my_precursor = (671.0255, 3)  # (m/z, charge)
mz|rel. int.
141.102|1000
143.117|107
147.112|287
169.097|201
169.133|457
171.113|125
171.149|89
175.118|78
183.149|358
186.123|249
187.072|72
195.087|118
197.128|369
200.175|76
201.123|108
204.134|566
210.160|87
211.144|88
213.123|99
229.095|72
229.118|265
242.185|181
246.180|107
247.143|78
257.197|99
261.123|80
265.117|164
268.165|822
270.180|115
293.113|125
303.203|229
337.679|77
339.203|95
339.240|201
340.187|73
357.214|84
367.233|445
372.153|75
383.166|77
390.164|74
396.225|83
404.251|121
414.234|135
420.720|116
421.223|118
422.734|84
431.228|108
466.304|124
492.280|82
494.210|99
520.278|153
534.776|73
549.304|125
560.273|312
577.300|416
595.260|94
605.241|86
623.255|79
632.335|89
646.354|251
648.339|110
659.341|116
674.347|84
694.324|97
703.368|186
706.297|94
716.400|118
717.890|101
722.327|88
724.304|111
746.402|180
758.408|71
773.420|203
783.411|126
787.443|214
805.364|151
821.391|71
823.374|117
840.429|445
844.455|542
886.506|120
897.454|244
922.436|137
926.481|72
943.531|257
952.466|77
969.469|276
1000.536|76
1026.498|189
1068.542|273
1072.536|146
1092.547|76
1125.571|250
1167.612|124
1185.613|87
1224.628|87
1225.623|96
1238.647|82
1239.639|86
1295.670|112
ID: [Carbamidomethyl]-KVEYPVAVVEGHNNATVK
Confidence in the match: likely
Alternatives: K[Carbamidomethyl]VEYPVAVVEGHNNATVK [unlikely]
These differ only in where the modification sits.
Measured neutral mass: 2010.055 Da
Peak assignments (top candidate): 147.112 y1, 186.123 b1, 201.123 y4-NH3++, 246.180 y2, 257.197 a2, 268.165 b2-NH3, 270.180 VAV internal, 337.679 b5++, 367.233 PVAV internal, 372.153 EYP-H2O internal, 390.164 EYP internal, 396.225 b3-H2O, 414.234 b3, 420.720 y8++, 421.223 y8++ iso1, 422.734 b7++, 431.228 YPVA internal, 466.304 PVAVV internal, 534.776 y10++, 549.304 a4, 560.273 b4-NH3, 577.300 b4, 646.354 y6, 674.347 b5, 717.890 y14++, 773.420 b6, 783.411 y7, 840.429 y8, 844.455 b7, 926.481 b8-NH3, 943.531 b8, 969.469 y9, 1068.542 y10, 1167.612 y11, 1238.647 y12

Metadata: Taxon: Escherichia coli. Protease used: trypsin. Instrument and fragmentation method: Q Exactive, HCD.